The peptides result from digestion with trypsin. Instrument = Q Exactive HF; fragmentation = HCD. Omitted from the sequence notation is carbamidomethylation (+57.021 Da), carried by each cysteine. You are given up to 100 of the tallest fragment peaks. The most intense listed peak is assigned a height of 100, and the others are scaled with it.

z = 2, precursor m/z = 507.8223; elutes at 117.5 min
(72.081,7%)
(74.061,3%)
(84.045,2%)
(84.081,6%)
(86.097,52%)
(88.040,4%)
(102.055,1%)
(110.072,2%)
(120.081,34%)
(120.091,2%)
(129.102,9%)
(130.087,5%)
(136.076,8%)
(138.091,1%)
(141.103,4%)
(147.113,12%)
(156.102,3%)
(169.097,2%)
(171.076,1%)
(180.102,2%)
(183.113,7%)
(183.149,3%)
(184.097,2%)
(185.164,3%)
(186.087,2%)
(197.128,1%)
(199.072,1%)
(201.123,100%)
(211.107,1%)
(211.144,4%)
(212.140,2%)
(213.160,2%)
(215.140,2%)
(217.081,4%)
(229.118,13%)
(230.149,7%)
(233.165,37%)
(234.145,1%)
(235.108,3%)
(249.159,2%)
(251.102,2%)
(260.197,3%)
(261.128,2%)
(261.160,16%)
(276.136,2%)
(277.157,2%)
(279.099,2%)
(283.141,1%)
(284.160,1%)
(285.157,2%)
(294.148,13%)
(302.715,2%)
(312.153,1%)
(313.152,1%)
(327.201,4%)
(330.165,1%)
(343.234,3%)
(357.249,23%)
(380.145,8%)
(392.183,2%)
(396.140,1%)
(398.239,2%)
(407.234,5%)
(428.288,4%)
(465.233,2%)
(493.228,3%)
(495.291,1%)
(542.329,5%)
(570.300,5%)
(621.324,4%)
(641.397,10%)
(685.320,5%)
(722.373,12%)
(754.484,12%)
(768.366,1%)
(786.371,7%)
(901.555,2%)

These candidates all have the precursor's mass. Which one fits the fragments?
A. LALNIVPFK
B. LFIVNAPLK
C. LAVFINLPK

The answer is B, LFIVNAPLK. The b and y ion matches total 2 for A, 9 for B and 3 for C.

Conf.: 99%
Explained peaks:
V immonium 72.081
K-NH3 immonium 84.081
L/I immonium 86.097
F immonium 120.081
y1-H2O+ 129.102
y1-NH3+ 130.087
internal AP-CO 141.103
y1+ 147.113
internal AP 169.097
internal PL-CO 183.149
internal IV-CO 185.164
internal NA 186.087
internal PL 211.144
internal IV 213.160
a2+ 233.165
y2+ 260.197
b2+ 261.160
internal NAP 283.141
internal VNA 285.157
internal IVN 327.201
y3+ 357.249
internal IVNA 398.239
y4+ 428.288
y5+ 542.329
y6+ 641.397
y7+ 754.484
y8+ 901.555